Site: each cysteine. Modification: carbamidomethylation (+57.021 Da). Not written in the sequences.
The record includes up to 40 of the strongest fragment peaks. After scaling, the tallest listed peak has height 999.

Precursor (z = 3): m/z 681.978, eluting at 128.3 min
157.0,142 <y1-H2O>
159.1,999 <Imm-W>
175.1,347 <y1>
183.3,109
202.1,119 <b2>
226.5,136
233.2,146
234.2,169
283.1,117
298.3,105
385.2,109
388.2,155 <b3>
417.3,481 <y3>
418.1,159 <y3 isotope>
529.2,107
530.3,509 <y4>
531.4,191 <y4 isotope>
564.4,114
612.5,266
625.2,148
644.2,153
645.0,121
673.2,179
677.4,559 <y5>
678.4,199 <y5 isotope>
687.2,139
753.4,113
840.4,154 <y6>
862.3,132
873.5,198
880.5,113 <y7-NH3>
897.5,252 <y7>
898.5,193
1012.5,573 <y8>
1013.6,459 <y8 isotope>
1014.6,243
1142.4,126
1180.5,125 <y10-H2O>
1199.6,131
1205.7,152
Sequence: NSWGSQWGEN(+0.98)GYFLIER
Match confidence: 0.95
Molecular formula: C93H126N24O29 | Theoretical neutral mass: 2042.9123 Da | Matched intensity: 62% | Source protein: Pro-cathepsin H (Ctsh, P49935) | Position in protein: 299-315 | Residues the ladder does not order: N1-S2, G4-E9, I15-E16

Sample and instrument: Species of origin: Mus musculus. The peptides come from proteins digested with trypsin. Expect fragment mass errors of up to 0.5 m/z.